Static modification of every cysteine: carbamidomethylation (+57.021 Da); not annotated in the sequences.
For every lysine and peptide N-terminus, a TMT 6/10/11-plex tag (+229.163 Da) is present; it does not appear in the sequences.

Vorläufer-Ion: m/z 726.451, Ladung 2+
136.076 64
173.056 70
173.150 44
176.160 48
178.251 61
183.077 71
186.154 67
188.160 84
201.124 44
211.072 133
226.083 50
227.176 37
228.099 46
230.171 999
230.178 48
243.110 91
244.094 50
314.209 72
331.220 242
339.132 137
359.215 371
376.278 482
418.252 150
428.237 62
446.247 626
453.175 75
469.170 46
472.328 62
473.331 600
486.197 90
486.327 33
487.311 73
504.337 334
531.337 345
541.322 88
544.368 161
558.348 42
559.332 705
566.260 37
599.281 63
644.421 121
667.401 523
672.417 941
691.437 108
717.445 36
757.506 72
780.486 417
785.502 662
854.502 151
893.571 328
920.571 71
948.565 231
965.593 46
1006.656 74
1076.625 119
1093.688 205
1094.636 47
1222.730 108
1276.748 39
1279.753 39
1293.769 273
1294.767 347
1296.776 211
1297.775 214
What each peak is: 136.076 is immonium Y | 201.124 is int(SI) | 227.176 is int(IL) | 230.171 is cleaved tag | 314.209 is int(SIL) | 331.220 is a1 | 359.215 is b1 | 376.278 is y1 | 418.252 is a2 | 428.237 is b2-H2O | 446.247 is b2 | 486.327 is y2-H2O | 487.311 is y2-NH3 | 504.337 is y2 | 531.337 is a3 | 541.322 is b3-H2O | 559.332 is b3 | 644.421 is a4 | 667.401 is y3 | 672.417 is b4 | 717.445 is parent-H2O^2 | 757.506 is a5 | 780.486 is y4 | 785.502 is b5 | 893.571 is y5 | 920.571 is a6 | 948.565 is b6 | 1006.656 is y6 | 1076.625 is b7 | 1093.688 is y7
Peptide matches:
1. ESILLYQK, probability 0.99
Taxon: Desulfitobacterium hafniense
Measured neutral mass: 1450.887 Da

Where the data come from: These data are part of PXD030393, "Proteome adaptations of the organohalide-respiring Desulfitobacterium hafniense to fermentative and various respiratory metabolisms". The sample derives from Desulfitobacterium hafniense DCB-2. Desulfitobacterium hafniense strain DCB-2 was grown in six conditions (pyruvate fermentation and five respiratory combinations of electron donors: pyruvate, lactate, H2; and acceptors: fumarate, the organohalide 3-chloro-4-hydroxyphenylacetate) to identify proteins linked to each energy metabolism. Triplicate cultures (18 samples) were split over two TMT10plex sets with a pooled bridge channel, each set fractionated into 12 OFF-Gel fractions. Experimental condition: strain: DCB-2; material: cells; extract: OFF-Gel peptide fraction; fraction: 06. Peptides were produced with trypsin as the protease. Instrument = Orbitrap Fusion Lumos; fragmentation = HCD.